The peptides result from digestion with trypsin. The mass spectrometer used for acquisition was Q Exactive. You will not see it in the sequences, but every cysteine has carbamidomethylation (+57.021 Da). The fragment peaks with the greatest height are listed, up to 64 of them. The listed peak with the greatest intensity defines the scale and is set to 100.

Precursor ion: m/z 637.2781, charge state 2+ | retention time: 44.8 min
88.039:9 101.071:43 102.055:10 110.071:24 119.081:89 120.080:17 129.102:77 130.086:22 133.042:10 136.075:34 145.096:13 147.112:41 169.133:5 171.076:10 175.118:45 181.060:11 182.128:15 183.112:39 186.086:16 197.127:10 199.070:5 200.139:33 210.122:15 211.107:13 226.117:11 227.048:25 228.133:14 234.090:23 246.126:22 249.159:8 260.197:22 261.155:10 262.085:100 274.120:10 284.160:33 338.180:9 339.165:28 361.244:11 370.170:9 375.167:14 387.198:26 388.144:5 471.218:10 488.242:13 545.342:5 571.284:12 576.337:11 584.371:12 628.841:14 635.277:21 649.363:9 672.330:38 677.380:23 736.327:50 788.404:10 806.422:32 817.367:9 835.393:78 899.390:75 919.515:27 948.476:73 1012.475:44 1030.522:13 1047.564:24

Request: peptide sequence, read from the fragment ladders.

From precursor m/z 637.2781 and charge 2+, the neutral mass comes to 1272.542 Da.

y series, C-terminal residue first, counted from water plus a proton (19.018):
y1 175.118: +156.100 = R
y3 387.198: +212.080 = a gap that could be D + P
y4 488.242: +101.044 = T
y5 635.277: +147.035 = M(+15.99)
y6 736.327: +101.050 = T
y7 899.390: +163.063 = Y
y8 1012.475: +113.085 = L/I
Intact peptide (MH+) less the final y ion: 261.07 = a gap that could be C(+57.02) + T, or M(+15.99) + N

b ions in order from the N-terminus, measured from a proton (1.007):
b2 262.085: +261.078 = a gap that could be C(+57.02) + T, or M(+15.99) + N
b3 375.167: +113.082 = L/I

Reading, N- to C-terminus: [gap 261.078]LYTM(ox)T[gap 212.080]R (unresolved stretches are given as masses). Mass does not tell L from I, so L stands for either.

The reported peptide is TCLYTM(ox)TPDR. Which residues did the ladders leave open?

261.078: TC(cam), 261.078 by calculation
212.080: PD, 212.080 by calculation
Peptide mass: 1272.548 Da (calculated).

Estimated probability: 0.99
Peak annotations:
m/z 88.04: immonium D
m/z 133.04: immonium C(cam)
m/z 136.08: immonium Y
m/z 175.12: y1
m/z 234.09: a2
m/z 262.09: b2
m/z 370.17: y3-NH3
m/z 375.17: b3
m/z 387.20: y3
m/z 471.22: y4-NH3
m/z 488.24: y4
m/z 571.28: y5-CH4SO
m/z 635.28: y5
m/z 672.33: y6-CH4SO
m/z 736.33: y6
m/z 835.39: y7-CH4SO
m/z 899.39: y7
m/z 948.48: y8-CH4SO
m/z 1012.48: y8